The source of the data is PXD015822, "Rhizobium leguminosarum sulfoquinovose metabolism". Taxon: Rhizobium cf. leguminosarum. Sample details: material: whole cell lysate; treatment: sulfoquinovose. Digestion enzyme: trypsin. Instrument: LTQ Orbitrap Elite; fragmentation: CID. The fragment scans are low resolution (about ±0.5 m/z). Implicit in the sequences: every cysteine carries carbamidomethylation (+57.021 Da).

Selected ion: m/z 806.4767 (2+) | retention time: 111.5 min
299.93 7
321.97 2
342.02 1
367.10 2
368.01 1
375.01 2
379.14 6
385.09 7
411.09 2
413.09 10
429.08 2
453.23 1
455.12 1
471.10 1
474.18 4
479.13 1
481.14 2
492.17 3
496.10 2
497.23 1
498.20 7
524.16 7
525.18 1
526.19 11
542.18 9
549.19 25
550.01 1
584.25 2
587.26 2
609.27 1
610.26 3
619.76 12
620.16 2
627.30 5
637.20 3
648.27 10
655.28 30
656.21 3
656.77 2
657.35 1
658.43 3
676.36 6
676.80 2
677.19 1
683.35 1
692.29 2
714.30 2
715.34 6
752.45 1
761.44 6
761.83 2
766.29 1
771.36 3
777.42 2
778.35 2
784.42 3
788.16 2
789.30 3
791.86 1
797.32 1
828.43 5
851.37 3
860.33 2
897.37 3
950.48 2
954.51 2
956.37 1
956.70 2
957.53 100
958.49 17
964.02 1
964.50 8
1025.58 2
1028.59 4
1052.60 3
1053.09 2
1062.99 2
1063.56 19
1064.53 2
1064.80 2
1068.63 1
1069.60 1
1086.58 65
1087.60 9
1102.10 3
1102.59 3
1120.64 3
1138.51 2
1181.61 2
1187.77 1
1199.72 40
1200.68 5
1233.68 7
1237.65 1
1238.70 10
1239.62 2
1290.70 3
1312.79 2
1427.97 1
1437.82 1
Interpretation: LADIIEPVLVGIGFR
Probability: 50%
Also possible: LADIIEPVLVGLGFR (prob. 50%)
Fragment assignments (best match): 379.14: y3 | 492.17: y4 | 549.19: y5 | 648.27: y6 | 761.44: y7 | 957.53: y9 | 1086.58: y10 | 1199.72: y11 | 413.09: b4 | 526.19: b5 | 655.28: b6 | 851.37: b8 | 964.50: b9 | 1063.56: b10 | 1120.64: b11 | 1233.68: b12 | 1290.70: b13 | 474.18: y4-H2O | 1181.61: y11-H2O | 637.20: b6-H2O | 1102.59: b11-H2O | 385.09: a4 | 498.20: a5 | 627.30: a6 | 550.01: y5 M+1 | 656.21: b6 M+1 | 958.49: y9 M+1 | 1064.53: b10 M+1 | 1087.60: y10 M+1 | 1200.68: y11 M+1